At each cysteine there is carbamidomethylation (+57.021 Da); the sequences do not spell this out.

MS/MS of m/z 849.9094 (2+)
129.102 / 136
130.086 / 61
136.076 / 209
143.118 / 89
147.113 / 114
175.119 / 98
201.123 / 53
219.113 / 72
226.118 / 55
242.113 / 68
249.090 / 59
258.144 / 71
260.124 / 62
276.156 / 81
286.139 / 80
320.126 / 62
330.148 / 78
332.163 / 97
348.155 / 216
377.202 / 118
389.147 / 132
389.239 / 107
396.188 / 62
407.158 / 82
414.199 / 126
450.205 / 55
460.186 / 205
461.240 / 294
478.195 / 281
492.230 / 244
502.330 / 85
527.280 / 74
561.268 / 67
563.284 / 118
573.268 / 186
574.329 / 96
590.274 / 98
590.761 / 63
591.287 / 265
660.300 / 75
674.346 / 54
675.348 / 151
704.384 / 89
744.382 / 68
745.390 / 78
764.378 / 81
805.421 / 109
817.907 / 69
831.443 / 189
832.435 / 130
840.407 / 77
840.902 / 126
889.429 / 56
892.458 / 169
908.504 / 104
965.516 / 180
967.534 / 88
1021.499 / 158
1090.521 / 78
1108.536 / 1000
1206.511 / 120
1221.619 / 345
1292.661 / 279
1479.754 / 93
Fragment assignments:
mz,ion
147.113,y1+ +K
276.156,y2+ +E
377.202,y3+ +T
492.230,y4+ +D
704.384,y6+ +LV
805.421,y7+ +T
892.458,y8+ +S
1021.499,y9+ +E
1221.619,y11+ +IS
1292.661,y12+ +A
260.124,b3+ +TGT
407.158,b4+ +M(+15.99)
478.195,b5+ +A
591.287,b6+ +I
1108.536,b11+
129.102,y1-H2O+
130.086,y1-NH3+
258.144,y2-H2O+
242.113,b3-H2O+
389.147,b4-H2O+
414.199,b5-CH4SO+
460.186,b5-H2O+
527.280,b6-CH4SO+
573.268,b6-H2O+
660.300,b7-H2O+
1090.521,b11-H2O+
450.205,a5+
563.284,a6+
817.907,precursor-CH4SO++
840.902,precursor-H2O++
201.123,IS internal
249.090,TM(+15.99) internal
320.126,TM(+15.99)A internal
332.163,M(+15.99)AI internal
Candidates, best first:
#1 TGTM(+15.99)AISESTLVDTEK (almost certain, 99%)
Theoretical neutral mass: 1697.8029 Da; Share of listed intensity explained: 62%; Bonds covered: 13 of 15; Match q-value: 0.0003; Neutral mass: 1697.804 Da; Stretches of unproven order: T1-T3

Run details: Sample conditions: organism: Synechococcus; treatment: cyanophage infection. Protease used: trypsin. Note that the data were acquired on Q Exactive with HCD fragmentation.